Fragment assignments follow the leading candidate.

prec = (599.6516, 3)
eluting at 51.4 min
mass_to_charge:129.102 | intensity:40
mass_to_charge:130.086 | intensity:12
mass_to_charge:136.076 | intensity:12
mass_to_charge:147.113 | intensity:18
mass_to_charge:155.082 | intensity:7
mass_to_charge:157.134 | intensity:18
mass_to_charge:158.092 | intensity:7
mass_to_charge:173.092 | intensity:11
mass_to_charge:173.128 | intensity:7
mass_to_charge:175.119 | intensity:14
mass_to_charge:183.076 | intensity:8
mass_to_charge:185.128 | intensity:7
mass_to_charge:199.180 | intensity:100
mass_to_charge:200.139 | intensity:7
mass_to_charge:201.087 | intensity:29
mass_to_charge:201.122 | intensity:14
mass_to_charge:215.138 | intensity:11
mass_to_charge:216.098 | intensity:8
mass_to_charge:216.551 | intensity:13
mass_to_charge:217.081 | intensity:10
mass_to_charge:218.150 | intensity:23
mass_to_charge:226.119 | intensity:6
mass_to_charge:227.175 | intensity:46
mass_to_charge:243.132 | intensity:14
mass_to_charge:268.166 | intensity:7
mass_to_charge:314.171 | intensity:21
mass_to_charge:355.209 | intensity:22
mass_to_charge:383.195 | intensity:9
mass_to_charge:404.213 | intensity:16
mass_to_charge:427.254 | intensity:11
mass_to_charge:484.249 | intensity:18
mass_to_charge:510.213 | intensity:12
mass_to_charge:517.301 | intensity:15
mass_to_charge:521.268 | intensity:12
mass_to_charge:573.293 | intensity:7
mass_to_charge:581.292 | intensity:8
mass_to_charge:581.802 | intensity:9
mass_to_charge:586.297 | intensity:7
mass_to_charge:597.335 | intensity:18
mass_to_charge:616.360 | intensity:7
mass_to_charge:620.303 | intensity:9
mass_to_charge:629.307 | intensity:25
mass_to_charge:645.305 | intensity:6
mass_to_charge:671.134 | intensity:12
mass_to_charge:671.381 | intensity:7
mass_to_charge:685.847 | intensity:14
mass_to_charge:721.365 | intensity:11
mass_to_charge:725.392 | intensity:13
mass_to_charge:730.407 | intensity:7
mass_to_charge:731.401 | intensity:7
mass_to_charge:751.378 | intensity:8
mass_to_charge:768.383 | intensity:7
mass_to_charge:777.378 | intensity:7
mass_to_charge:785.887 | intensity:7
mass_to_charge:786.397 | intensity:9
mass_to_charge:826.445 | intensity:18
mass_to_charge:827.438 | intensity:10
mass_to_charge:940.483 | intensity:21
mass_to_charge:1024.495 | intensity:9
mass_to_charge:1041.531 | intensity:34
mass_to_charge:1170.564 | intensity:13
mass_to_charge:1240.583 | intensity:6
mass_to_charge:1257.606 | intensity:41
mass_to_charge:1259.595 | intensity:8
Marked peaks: 147.113 is y1 +K, 218.150 is y2 +A, 355.209 is y3 +H, 484.249 is y4 +E, 597.335 is y5 +L, 725.392 is y6 +Q, 826.445 is y7 +T, 940.483 is y8 +N, 1041.531 is y9 +T, 521.268 is y9++, 1170.564 is y10 +E, 1257.606 is y11 +S, 629.307 is y11++, 685.847 is y12++ +I, 721.365 is y13++ +A, 785.887 is y14++ +E, 227.175 is b2 +LL, 427.254 is b4 +EA, 129.102 is y1-H2O, 130.086 is y1-NH3, 200.139 is y2-H2O, 201.122 is y2-NH3, 1024.495 is y9-NH3, 1240.583 is y11-NH3, 620.303 is y11-H2O++, 777.378 is y14-NH3++, 199.180 is a2, 157.134 is AI-CO internal, 173.092 is EA-CO internal, 183.076 is EA-H2O internal, 185.128 is AI internal, 201.087 is EA internal, 215.138 is LE-CO internal, 216.098 is TN internal, 217.081 is SE internal, 243.132 is LE internal, 314.171 is LEA internal
Interpretation: LLEAISETNTQLEHAK
How sure: almost certain
Also possible: none in contention
Modifications: none | Molecular formula: C77H129N21O28 | Calculated mass: 1795.9316 Da | Matched intensity: 74% | Bond coverage: 14 of 15 | Species: Mus musculus | Observed mass: 1795.933 Da | Residues the ladder does not order: none

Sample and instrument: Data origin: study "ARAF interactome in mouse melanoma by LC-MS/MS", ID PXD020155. Taxon: Mus musculus. The sample: strain: NRAS-mutated mouse melanoma cells; material: cultured melanoma cells; medium: HAM F-12 with 10% fetal bovine serum; extract: anti-ARAF immunoprecipitation, on-bead tryptic digest. Proteolysis: trypsin. Fragment spectra were generated by HCD and measured on Q Exactive HF-X.